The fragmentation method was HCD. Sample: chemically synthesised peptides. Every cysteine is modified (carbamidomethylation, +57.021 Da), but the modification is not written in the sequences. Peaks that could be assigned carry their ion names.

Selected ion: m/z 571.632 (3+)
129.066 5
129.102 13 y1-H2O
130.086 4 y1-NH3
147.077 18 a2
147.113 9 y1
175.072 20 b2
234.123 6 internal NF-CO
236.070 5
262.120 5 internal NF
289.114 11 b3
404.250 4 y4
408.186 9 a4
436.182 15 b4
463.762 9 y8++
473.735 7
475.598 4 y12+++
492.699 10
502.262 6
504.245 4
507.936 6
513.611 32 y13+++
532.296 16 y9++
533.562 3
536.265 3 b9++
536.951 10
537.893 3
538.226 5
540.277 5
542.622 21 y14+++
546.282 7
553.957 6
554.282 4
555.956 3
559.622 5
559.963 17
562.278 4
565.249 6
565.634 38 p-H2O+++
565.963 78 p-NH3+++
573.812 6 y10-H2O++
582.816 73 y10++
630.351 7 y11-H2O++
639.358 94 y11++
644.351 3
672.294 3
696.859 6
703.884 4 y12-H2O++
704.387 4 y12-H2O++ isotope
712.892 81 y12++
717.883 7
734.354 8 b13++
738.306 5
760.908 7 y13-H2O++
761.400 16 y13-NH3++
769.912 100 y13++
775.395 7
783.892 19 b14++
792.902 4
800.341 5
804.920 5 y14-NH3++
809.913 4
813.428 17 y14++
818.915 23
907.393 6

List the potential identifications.
SSNFITHQRTHTGVK - very high, 99%